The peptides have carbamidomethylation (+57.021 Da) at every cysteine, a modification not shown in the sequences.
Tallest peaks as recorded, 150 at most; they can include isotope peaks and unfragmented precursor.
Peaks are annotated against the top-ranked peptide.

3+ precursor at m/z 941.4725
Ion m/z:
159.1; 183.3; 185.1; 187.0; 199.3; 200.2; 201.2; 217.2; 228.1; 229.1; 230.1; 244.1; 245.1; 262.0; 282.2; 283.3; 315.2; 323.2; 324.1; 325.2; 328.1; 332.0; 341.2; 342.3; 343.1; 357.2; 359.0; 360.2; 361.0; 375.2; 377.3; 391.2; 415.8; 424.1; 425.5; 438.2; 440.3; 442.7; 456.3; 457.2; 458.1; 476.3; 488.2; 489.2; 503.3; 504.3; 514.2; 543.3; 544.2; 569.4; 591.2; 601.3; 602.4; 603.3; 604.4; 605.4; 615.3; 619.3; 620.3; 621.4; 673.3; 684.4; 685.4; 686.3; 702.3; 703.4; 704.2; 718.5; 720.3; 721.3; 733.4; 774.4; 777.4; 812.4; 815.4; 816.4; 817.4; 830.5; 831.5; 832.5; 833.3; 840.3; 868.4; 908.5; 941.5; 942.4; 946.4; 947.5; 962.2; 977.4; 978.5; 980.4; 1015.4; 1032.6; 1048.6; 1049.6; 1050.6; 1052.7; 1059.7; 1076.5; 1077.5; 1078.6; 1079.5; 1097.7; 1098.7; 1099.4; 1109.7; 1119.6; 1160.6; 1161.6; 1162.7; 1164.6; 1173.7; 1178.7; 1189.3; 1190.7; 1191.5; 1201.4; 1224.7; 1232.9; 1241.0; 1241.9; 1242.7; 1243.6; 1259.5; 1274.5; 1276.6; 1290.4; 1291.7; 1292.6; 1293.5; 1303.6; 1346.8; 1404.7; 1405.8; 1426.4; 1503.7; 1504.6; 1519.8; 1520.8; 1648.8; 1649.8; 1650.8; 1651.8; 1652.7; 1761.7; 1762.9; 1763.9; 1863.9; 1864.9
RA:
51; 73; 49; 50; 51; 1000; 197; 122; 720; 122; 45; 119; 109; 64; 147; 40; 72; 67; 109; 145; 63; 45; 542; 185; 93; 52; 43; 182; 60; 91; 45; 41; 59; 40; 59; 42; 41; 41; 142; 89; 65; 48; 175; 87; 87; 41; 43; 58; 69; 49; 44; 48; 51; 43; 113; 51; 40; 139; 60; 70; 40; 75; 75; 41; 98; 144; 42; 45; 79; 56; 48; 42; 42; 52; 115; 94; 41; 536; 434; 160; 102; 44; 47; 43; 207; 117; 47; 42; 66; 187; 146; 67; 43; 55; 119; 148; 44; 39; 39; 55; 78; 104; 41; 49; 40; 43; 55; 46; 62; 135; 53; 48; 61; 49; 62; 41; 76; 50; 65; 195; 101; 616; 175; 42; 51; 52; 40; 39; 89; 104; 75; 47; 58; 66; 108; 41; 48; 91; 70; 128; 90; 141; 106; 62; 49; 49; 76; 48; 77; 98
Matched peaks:
200.2 → a2
228.1 → b2
244.1 → y2-H2O
323.2 → b3-H2O
324.1 → b3-NH3
341.2 → b3
375.2 → y3
438.2 → b4
503.3 → y4
604.4 → y5
605.4 → y5 M+1
703.4 → y12++
733.4 → y6
830.5 → y7
977.4 → y8
978.5 → y8 M+1
1048.6 → y9
1119.6 → y19++
1173.7 → b10
1224.7 → b21++
1241.9 → y21++
1292.6 → y11
1293.5 → y11 M+1
1405.8 → y12
1520.8 → y13
1649.8 → y14
1650.8 → y14 M+1
1762.9 → y15
1763.9 → y15 M+1
1863.9 → y16
1864.9 → y16 M+1
What it could be:
- NLIPFDQMTIEDLN[+0.9840]EAFPETKLDK, 0.45
- NLIPFDQMTIEDLNEAFPETKLDK at M+1, 0.05
Deamidation and a 13C precursor both add about 1 Da.
Measured neutral mass: 2821.396 Da

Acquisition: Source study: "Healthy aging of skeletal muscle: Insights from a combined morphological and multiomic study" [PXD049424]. This one is from Homo sapiens. Recorded for this sample: material: skeletal muscle biopsy; clinical group: healthy (no neuromuscular disorder); extract: whole tissue protein lysate, tryptic digest. Proteolysis was carried out with trypsin. Instrument: Orbitrap Fusion Lumos; fragmentation: HCD. Fragment m/z values are accurate only to about 0.5.